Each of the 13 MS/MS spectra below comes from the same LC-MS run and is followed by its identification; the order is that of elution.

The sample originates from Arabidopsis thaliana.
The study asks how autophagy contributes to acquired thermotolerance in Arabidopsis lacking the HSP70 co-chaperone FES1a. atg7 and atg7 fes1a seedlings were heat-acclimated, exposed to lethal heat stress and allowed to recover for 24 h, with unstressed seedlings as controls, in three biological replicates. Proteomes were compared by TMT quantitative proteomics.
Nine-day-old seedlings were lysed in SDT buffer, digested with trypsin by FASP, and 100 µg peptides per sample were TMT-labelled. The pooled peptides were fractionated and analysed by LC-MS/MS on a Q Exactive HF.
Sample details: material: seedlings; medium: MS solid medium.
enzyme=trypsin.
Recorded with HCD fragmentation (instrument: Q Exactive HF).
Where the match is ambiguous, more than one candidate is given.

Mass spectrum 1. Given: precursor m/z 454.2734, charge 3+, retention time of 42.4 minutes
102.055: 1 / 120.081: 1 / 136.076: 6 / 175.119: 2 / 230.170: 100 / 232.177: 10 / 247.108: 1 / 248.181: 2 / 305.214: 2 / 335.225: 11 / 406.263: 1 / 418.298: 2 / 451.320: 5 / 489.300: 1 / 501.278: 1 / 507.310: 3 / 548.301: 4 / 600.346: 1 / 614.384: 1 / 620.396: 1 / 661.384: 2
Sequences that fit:
- (tmtpro)-GADIVVATPGR at M+1	fairly high, 85%
- something unlisted	very low, 15%
PTMs: a TMTpro tag on the N-terminus
Share of listed intensity explained: 7%
Neutral mass: 1359.798 Da (M+1 peak)
Stretches of unproven order: G1-D3, A7-G10
Peak labels: 175.119 [y1], 501.278 [y5], 600.346 [y6], 548.301 [b3], 661.384 [b4], 305.214 [whole tag]

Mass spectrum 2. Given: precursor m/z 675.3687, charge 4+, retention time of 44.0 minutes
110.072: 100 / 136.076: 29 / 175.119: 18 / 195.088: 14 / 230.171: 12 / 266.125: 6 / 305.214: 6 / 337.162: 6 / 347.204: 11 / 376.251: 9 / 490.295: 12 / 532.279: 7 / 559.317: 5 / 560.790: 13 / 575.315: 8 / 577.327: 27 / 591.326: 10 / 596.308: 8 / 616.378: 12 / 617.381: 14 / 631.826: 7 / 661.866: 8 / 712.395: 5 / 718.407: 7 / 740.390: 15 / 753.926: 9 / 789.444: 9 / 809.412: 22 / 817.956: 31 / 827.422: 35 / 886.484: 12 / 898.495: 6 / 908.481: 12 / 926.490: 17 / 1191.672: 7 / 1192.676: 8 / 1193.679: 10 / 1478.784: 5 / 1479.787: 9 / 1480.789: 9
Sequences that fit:
- (tmtpro)-ANSYSVHGAALGEK(tmtpro)EVEATR at M+1	high, 99%
PTMs: a TMTpro tag on the N-terminus and a TMTpro tag on K14
Share of listed intensity explained: 85%
Neutral mass: 2697.446 Da (M+1 peak)
Stretches of unproven order: G12-E15, V16-E17, A18-T19
Peak labels: 175.119 [y1], 347.204 [y3], 575.315 [y5], 661.866 [y9++], 718.407 [y10++], 753.926 [y11++], 789.444 [y12++], 817.956 [y13++], 886.484 [y14++], 591.326 [y14+++], 376.251 [b1], 490.295 [b2], 577.327 [b3], 740.390 [b4], 827.422 [b5], 926.490 [b6], 532.279 [b7++], 560.790 [b8++], 596.308 [b9++], 631.826 [b10++], 559.317 [b3-H2O], 809.412 [b5-H2O], 908.481 [b6-H2O], 712.395 [a4], 898.495 [a6], 195.088 [internal-HG], 266.125 [internal-HGA], 337.162 [internal-HGAA], 110.072 [Imm-H], 136.076 [Imm-Y], 305.214 [whole tag]

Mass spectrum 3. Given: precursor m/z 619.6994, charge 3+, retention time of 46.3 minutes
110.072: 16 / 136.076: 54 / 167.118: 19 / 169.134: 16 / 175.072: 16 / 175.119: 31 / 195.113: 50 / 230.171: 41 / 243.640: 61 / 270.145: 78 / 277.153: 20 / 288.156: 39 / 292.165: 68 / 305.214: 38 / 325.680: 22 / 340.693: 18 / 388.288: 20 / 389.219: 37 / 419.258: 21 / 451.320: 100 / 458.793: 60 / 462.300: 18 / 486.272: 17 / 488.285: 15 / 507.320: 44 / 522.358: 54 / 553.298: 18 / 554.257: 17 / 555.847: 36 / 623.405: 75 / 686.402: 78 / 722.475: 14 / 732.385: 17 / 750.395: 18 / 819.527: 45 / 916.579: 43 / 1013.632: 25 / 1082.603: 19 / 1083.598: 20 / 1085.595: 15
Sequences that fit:
- SSIAPPPPPPPPVTAK(tmtpro)	high, 99%
PTMs: a TMTpro tag on K16
Mass error: +1.7 ppm
Share of listed intensity explained: 63%
Neutral mass: 1856.076 Da
Stretches of unproven order: A4-P6
Peak labels: 451.320 [y1], 522.358 [y2], 623.405 [y3], 722.475 [y4], 819.527 [y5], 916.579 [y6], 458.793 [y6++], 1013.632 [y7], 507.320 [y7++], 555.847 [y8++], 175.072 [b2], 288.156 [b3], 553.298 [b6], 270.145 [b3-H2O], 167.118 [internal-PP-CO], 195.113 [internal-PP], 292.165 [internal-PPP], 389.219 [internal-PPPP], 486.272 [internal-PPPPP], 488.285 [internal-PPPPV], 305.214 [whole tag]

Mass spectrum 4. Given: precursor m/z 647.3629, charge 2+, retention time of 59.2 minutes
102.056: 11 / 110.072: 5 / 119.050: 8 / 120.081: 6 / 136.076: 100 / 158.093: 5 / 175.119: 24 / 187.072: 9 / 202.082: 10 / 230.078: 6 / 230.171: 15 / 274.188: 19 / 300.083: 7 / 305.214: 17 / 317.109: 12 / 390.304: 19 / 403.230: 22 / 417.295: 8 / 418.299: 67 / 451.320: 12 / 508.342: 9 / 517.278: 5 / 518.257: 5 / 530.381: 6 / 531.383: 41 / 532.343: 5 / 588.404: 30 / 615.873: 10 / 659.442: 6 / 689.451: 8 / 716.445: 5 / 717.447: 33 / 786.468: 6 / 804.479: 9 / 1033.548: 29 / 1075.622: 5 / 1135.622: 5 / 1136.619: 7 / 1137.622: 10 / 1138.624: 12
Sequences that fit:
- (tmtpro)-LWATN(deam)EVR	fairly high, 95%
PTMs: a TMTpro tag on the N-terminus and deamidation on N5
Mass error: +4.9 ppm
Share of listed intensity explained: 30%
Neutral mass: 1292.711 Da
Stretches of unproven order: W2-T4
Peak labels: 175.119 [y1], 274.188 [y2], 403.230 [y3], 518.257 [y4], 418.299 [b1], 158.093 [y1-NH3], 390.304 [a1], 102.056 [Imm-E], 305.214 [whole tag]

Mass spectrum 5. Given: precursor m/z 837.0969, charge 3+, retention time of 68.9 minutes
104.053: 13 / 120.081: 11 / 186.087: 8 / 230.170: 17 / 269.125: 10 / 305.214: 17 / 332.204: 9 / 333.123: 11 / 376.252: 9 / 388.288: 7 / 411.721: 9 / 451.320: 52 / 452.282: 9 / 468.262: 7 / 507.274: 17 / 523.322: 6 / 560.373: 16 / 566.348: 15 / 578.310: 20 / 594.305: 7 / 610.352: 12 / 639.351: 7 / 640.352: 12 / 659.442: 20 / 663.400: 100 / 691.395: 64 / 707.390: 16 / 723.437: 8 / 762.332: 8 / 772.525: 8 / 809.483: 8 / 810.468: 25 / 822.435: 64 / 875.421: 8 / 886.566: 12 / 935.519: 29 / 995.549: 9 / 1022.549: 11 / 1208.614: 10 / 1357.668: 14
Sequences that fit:
- (tmtpro)-SDALMLSGESAM(ox)GQFPDK(tmtpro) at M+1	high, 99%
PTMs: a TMTpro tag on the N-terminus, oxidation on M12 and a TMTpro tag on K18
Share of listed intensity explained: 68%
Neutral mass: 2508.269 Da (M+1 peak)
Stretches of unproven order: S1-D2, G8-E9, S10-M12, G13-Q14
Peak labels: 451.320 [y1], 566.348 [y2], 663.400 [y3], 332.204 [y3++], 810.468 [y4], 995.549 [y6], 507.274 [b2], 578.310 [b3], 691.395 [b4], 822.435 [b5], 935.519 [b6], 1022.549 [b7], 1208.614 [b9], 186.087 [internal-GQ], 333.123 [internal-M(ox)GQ], 104.053 [Imm-M], 120.081 [Imm-F], 305.214 [whole tag]

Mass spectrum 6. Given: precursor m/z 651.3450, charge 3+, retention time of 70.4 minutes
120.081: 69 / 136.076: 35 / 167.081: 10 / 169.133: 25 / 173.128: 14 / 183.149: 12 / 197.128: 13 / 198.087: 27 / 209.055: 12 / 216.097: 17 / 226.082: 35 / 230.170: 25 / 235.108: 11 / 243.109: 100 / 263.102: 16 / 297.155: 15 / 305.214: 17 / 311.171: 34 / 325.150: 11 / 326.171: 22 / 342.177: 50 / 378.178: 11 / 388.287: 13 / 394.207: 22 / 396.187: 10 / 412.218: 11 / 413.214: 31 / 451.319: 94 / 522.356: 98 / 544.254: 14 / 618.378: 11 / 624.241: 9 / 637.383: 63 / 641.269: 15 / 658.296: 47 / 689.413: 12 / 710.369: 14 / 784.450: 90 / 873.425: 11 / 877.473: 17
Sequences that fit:
- NQVAMNPVNTVFDAK(tmtpro)	high, 99%
PTMs: a TMTpro tag on K15
Mass error: -1.3 ppm
Share of listed intensity explained: 77%
Neutral mass: 1951.013 Da
Stretches of unproven order: N1-Q2, P7-V11
Peak labels: 451.319 [y1], 522.356 [y2], 637.383 [y3], 784.450 [y4], 243.109 [b2], 342.177 [b3], 413.214 [b4], 544.254 [b5], 658.296 [b6], 226.082 [b2-NH3], 325.150 [b3-NH3], 396.187 [b4-NH3], 641.269 [b6-NH3], 169.133 [internal-PV-CO], 197.128 [internal-PV], 198.087 [internal-NT-H2O], 216.097 [internal-NT], 235.108 [internal-FD-CO], 263.102 [internal-FD], 311.171 [internal-NPV], 412.218 [internal-PVNT], 120.081 [Imm-F], 305.214 [whole tag]

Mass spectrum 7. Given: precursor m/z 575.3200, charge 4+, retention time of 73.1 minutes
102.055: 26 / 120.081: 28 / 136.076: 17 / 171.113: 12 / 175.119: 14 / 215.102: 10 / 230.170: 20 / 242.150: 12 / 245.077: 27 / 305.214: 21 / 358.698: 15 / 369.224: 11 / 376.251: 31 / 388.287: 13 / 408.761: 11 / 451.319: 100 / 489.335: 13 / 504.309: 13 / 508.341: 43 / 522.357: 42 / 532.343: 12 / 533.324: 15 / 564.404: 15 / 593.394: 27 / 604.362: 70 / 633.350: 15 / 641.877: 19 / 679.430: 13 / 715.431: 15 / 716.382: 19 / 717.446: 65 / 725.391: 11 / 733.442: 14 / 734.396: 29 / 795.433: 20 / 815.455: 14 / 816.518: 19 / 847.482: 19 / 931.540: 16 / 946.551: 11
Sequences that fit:
- (tmtpro)-AQETIVIGLAADSGC(cam)GK(tmtpro)	high, 99%
PTMs: a TMTpro tag on the N-terminus, carbamidomethylation on C15 and a TMTpro tag on K17
Mass error: -1.6 ppm
Share of listed intensity explained: 38%
Protein match: Phosphoribulokinase, chloroplastic (At1g32060, P25697)
Neutral mass: 2297.251 Da
Stretches of unproven order: I7-S13, G14-C15
Peak labels: 451.319 [y1], 508.341 [y2], 725.391 [y4], 376.251 [b1], 504.309 [b2], 633.350 [b3], 734.396 [b4], 847.482 [b5], 946.551 [b6], 716.382 [b4-H2O], 242.150 [internal-GLA], 102.055 [Imm-E], 305.214 [whole tag]

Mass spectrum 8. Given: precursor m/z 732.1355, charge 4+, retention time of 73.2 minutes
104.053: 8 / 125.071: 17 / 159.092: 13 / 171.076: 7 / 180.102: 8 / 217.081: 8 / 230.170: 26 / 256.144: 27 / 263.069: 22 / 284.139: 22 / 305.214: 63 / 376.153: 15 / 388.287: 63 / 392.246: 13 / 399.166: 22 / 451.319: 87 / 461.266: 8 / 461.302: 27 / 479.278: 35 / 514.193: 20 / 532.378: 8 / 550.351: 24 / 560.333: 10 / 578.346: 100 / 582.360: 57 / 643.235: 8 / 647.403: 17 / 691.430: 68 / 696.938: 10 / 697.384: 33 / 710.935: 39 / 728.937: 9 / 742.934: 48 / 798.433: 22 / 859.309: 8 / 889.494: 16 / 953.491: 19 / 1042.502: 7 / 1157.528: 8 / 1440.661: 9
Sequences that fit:
- (tmtpro)-SSVLM(ox)DVK(tmtpro)PWDDETDMK(tmtpro) at M+1	high, 99%
PTMs: a TMTpro tag on the N-terminus, oxidation on M5, a TMTpro tag on K8 and a TMTpro tag on K17
Share of listed intensity explained: 79%
Neutral mass: 2924.513 Da (M+1 peak)
Stretches of unproven order: M5-D6, V7-K8, P9-W10, D12-E13
Peak labels: 451.319 [y1], 582.360 [y2], 697.384 [y3], 798.433 [y4], 1042.502 [y6], 1157.528 [y7], 1440.661 [y9], 392.246 [b1], 479.278 [b2], 578.346 [b3], 691.430 [b4], 953.491 [b6], 742.934 [b8++], 461.266 [b2-H2O], 560.333 [b3-H2O], 889.494 [b6-CH4SO], 550.351 [a3], 217.081 [internal-TD], 256.144 [internal-PW-CO], 263.069 [internal-M(ox)D], 284.139 [internal-PW], 376.153 [internal-LM(ox)D], 399.166 [internal-PWD], 514.193 [internal-PWDD], 532.378 [internal-VK(tmtpro)], 643.235 [internal-PWDDE], 647.403 [internal-DVK(tmtpro)], 104.053 [Imm-M], 159.092 [Imm-W], 305.214 [whole tag]

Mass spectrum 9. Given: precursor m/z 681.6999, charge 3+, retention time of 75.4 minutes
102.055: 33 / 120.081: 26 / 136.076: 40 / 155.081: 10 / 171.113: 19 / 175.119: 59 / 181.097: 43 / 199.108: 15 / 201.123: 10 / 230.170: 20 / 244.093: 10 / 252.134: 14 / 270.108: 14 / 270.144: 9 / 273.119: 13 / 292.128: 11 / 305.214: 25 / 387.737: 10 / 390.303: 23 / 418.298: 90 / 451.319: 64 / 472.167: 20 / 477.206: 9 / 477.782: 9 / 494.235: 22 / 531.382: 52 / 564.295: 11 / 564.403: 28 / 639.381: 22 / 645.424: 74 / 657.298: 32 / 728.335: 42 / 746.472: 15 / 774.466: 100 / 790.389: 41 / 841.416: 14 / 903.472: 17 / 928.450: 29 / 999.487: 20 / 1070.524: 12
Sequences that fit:
- (tmtpro)-IINEPTAASLAYGFDR at M+1	high, 99%
PTMs: a TMTpro tag on the N-terminus
Share of listed intensity explained: 76%
Neutral mass: 2042.078 Da (M+1 peak)
Stretches of unproven order: P5-T6, G13-D15
Peak labels: 175.119 [y1], 494.235 [y4], 657.298 [y5], 728.335 [y6], 841.416 [y7], 928.450 [y8], 999.487 [y9], 1070.524 [y10], 418.298 [b1], 531.382 [b2], 645.424 [b3], 774.466 [b4], 273.119 [y2-NH3], 477.206 [y4-NH3], 390.303 [a1], 746.472 [a4], 171.113 [internal-PT-CO], 181.097 [internal-PT-H2O], 199.108 [internal-PT], 201.123 [internal-SL], 244.093 [internal-NE], 252.134 [internal-PTA-H2O], 270.144 [internal-PTA], 292.128 [internal-AYG], 102.055 [Imm-E], 120.081 [Imm-F], 136.076 [Imm-Y], 305.214 [whole tag]

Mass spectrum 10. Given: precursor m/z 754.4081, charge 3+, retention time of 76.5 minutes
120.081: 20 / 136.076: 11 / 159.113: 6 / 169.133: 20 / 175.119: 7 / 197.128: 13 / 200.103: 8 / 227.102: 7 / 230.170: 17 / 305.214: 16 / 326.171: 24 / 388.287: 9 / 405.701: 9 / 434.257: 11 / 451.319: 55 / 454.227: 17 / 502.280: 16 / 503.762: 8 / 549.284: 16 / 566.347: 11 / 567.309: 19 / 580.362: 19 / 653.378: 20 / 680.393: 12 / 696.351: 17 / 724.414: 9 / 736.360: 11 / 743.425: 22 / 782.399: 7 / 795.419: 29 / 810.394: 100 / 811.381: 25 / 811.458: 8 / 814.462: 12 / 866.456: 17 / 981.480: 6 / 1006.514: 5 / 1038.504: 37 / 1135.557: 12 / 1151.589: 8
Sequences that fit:
- (tmtpro)-FDIDAN(deam)GILSVSASDK(tmtpro)	high, 99%
PTMs: a TMTpro tag on the N-terminus, deamidation on N6 and a TMTpro tag on K16
Mass error: -2.6 ppm
Share of listed intensity explained: 37%
Neutral mass: 2260.202 Da
Stretches of unproven order: F1-D2, L9-S12
Peak labels: 451.319 [y1], 566.347 [y2], 653.378 [y3], 724.414 [y4], 567.309 [b2], 680.393 [b3], 795.419 [b4], 866.456 [b5], 981.480 [b6], 1038.504 [b7], 1151.589 [b8], 120.081 [Imm-F], 305.214 [whole tag]

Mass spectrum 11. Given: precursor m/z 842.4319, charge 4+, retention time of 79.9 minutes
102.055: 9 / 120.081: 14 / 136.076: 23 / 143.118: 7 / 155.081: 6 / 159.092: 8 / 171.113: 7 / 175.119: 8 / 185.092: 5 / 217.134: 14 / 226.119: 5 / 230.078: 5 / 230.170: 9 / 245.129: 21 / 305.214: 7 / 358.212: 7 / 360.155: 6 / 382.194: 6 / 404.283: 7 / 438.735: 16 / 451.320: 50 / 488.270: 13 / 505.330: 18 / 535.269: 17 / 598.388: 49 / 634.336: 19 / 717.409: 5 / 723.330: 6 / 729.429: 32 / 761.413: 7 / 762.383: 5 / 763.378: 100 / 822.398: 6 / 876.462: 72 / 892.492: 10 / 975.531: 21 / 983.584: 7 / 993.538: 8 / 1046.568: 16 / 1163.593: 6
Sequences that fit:
- (tmtpro)-DDVELVAVNDPFITTEYM(ox)TYMFK(tmtpro) at M+1	fairly high, 95%
- (tmtpro)-DDVELVAVN(deam)DPFITTEYM(ox)TYMFK(tmtpro)	very low, 5%
Either deamidation, or the instrument picked a heavier isotope.
PTMs: a TMTpro tag on the N-terminus, oxidation on M18 and a TMTpro tag on K23
Share of listed intensity explained: 80%
Neutral mass: 3365.698 Da (M+1 peak)
Stretches of unproven order: D1-D2, V8-M18
Peak labels under the best match: 451.320 [y1], 598.388 [y2], 729.429 [y3], 892.492 [y4], 993.538 [y5], 535.269 [b2], 634.336 [b3], 763.378 [b4], 876.462 [b5], 975.531 [b6], 1046.568 [b7], 488.270 [y5-H2O++], 143.118 [internal-VA-CO], 171.113 [internal-VA], 217.134 [internal-PF-CO], 230.078 [internal-ND], 245.129 [internal-PF], 358.212 [internal-PFI], 360.155 [internal-DPF], 102.055 [Imm-E], 120.081 [Imm-F], 136.076 [Imm-Y], 305.214 [whole tag]

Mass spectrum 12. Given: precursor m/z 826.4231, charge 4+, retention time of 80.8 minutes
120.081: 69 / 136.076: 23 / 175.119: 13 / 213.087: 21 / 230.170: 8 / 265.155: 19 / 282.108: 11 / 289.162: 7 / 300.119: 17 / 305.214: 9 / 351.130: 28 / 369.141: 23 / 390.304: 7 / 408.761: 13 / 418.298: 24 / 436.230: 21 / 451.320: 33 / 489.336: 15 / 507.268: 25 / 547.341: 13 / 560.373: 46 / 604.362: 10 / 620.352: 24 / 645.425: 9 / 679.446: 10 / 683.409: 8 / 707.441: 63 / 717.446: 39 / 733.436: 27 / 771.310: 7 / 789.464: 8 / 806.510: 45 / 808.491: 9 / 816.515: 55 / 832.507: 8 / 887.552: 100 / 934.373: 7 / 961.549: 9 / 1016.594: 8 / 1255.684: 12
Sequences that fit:
- (tmtpro)-IAAFVPNDGC(cam)LNYIEENDEVLIAGFGR at M+2	fairly high, 85%
- something unlisted	very low, 15%
PTMs: a TMTpro tag on the N-terminus and carbamidomethylation on C10
Share of listed intensity explained: 49%
Neutral mass: 3301.663 Da (M+2 peak)
Stretches of unproven order: P6-D18, G24-G26
Peak labels: 175.119 [y1], 436.230 [y4], 507.268 [y5], 620.352 [y6], 733.436 [y7], 832.507 [y8], 961.549 [y9], 418.298 [b1], 489.336 [b2], 560.373 [b3], 707.441 [b4], 806.510 [b5], 390.304 [a1], 679.446 [a4], 120.081 [Imm-F], 136.076 [Imm-Y], 305.214 [whole tag]

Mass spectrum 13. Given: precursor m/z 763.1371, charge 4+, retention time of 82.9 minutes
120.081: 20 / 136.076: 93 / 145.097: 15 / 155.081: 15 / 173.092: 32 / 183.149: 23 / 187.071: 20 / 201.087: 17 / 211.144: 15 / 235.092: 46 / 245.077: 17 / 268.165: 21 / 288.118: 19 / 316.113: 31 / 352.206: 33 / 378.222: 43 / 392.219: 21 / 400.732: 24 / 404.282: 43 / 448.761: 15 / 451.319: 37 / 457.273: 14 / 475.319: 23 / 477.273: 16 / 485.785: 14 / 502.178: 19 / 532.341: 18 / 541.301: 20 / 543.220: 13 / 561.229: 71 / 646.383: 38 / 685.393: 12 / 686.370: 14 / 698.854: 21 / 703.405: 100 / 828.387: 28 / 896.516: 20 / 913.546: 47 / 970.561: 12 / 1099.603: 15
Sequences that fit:
- (tmtpro)-VAGNGPLGEAEDLLYPGGSFDPLGLATD	fairly high, 90%
PTMs: a TMTpro tag on the N-terminus
Mass error: -2.0 ppm
Share of listed intensity explained: 71%
Neutral mass: 3048.519 Da
Stretches of unproven order: P6-L7, A10-D21, P22-A26, T27-D28
Peak labels: 235.092 [y2], 686.370 [y7], 404.282 [b1], 475.319 [b2], 532.341 [b3], 646.383 [b4], 703.405 [b5], 913.546 [b7], 970.561 [b8], 1099.603 [b9], 288.118 [y3-H2O], 685.393 [b5-H2O], 896.516 [b7-NH3], 145.097 [internal-AT-CO], 155.081 [internal-GP], 173.092 [internal-AT], 183.149 [internal-PL-CO], 187.071 [internal-GE], 201.087 [internal-EA], 211.144 [internal-PL], 245.077 [internal-ED], 268.165 [internal-GPL], 316.113 [internal-AED], 561.229 [internal-PGGSFD], 120.081 [Imm-F], 136.076 [Imm-Y]